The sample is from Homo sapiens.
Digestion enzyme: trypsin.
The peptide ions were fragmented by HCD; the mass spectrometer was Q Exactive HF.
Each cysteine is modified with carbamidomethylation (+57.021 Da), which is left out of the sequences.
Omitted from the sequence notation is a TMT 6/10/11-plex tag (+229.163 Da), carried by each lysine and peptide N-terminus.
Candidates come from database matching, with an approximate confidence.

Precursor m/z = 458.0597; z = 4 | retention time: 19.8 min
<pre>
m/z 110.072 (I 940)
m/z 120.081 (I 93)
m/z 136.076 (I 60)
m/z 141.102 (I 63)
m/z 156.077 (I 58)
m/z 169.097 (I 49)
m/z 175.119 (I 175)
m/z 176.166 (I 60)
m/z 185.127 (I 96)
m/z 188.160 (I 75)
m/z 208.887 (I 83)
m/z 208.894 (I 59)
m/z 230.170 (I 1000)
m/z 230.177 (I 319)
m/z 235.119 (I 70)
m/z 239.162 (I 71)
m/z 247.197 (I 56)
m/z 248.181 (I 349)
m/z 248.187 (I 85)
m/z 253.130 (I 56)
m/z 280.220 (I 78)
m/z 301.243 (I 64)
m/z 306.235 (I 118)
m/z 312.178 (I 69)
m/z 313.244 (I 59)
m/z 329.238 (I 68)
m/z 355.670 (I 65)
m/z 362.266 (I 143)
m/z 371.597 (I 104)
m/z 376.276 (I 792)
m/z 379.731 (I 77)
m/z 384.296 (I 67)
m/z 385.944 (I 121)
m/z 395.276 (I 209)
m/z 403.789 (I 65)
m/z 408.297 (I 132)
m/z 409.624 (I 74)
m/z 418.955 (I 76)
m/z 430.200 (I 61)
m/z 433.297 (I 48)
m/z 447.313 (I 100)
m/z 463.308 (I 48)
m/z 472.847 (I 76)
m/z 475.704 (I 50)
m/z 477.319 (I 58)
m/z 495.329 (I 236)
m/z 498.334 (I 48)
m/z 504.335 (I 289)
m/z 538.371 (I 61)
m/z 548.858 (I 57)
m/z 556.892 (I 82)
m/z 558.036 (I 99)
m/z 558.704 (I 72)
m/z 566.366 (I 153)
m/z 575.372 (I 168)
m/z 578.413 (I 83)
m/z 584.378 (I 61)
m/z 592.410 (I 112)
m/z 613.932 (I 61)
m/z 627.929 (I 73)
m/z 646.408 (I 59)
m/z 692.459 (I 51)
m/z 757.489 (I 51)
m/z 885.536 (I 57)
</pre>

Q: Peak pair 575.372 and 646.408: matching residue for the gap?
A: It works out to 71.036, which fits alanine (A) (residue mass 71.037).

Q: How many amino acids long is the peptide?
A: It has 10 residues.

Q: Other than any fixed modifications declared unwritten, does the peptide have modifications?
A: No modifications to list.

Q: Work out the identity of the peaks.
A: 376.276 [y1 +K], 447.313 [y2 +A], 504.335 [y3 +G], 575.372 [y4 +A], 646.408 [y5 +A], 885.536 [y8 +PAA], 472.847 [b2²⁺ +KK], 556.892 [b4²⁺ +PA], 371.597 [b4³⁺], 592.410 [b5²⁺ +A], 395.276 [b5³⁺], 627.929 [b6²⁺ +A], 418.955 [b6³⁺], 230.170 [tag ion]

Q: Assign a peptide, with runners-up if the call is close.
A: KKPAAAAGAK
ID confidence: near certain

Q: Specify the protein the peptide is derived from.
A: Histone H1.4 (H1-4, P10412), residues 159 to 168.